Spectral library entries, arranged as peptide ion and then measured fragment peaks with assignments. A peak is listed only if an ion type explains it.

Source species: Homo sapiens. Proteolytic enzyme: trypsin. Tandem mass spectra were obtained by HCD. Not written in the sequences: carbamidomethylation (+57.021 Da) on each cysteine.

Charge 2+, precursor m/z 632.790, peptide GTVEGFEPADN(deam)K
m/z 102.055 I 19 <imm. E>
m/z 120.081 I 20 <imm. F>
m/z 129.102 I 47 <y1-H2O>
m/z 130.086 I 17 <y1-NH3>
m/z 131.082 I 9 <a2>
m/z 141.066 I 8 <b2-H2O>
m/z 147.113 I 23 <y1>
m/z 159.077 I 12 <b2>
m/z 173.129 I 9 <int(TV-CO)>
m/z 183.113 I 4 <int(TV-H2O)>
m/z 187.072 I 4 <int(EG)>
m/z 201.123 I 24 <int(TV)>
m/z 205.099 I 9 <int(GF)>
m/z 229.118 I 29 <int(VE)>
m/z 240.134 I 64 <b3-H2O>
m/z 258.145 I 17 <b3>
m/z 262.140 I 22 <y2>
m/z 284.125 I 11 <int(PAD)>
m/z 359.193 I 4 <a4>
m/z 377.166 I 14 <y3>
m/z 387.188 I 4 <b4>
m/z 399.151 I 10 <int(PADN(deam))>
m/z 527.249 I 8 <y5-H2O>
m/z 545.256 I 100 <y5>
m/z 656.292 I 14 <y6-H2O>
m/z 674.301 I 12 <y6>
m/z 821.374 I 16 <y7>
m/z 878.388 I 54 <y8>
m/z 989.423 I 14 <y9-H2O>
m/z 1007.424 I 25 <y9>
Certainty: very strong, 99%

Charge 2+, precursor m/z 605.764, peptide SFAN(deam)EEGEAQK
m/z 101.071 I 3 <imm. Q>
m/z 102.055 I 2 <imm. E>
m/z 120.081 I 14 <imm. F>
m/z 129.102 I 10 <y1-H2O>
m/z 130.086 I 1 <y1-NH3>
m/z 147.113 I 5 <y1>
m/z 187.071 I 6 <int(AN(deam))>
m/z 207.113 I 100 <a2>
m/z 217.083 I 1 <int(N(deam)E-CO)>
m/z 219.112 I 1 <int(FA)>
m/z 235.107 I 39 <b2>
m/z 245.075 I 3 <int(N(deam)E)>
m/z 257.160 I 1 <y2-H2O>
m/z 258.109 I 2 <int(GEA)>
m/z 258.144 I 2 <y2-NH3>
m/z 275.169 I 2 <y2>
m/z 298.103 I 2 <int(AN(deam)E-H2O)>
m/z 306.145 I 5 <b3>
m/z 316.114 I 2 <int(AN(deam)E)>
m/z 346.208 I 8 <y3>
m/z 374.121 I 1 <int(N(deam)EE)>
m/z 453.193 I 1 <y8++>
m/z 488.717 I 2 <y9++>
m/z 532.268 I 9 <y5>
m/z 643.299 I 3 <y6-H2O>
m/z 661.313 I 14 <y6>
m/z 772.344 I 1 <y7-H2O>
m/z 790.360 I 7 <y7>
m/z 888.357 I 2 <y8-NH3>
m/z 905.383 I 27 <y8>
m/z 976.418 I 28 <y9>
Certainty: very strong, 99%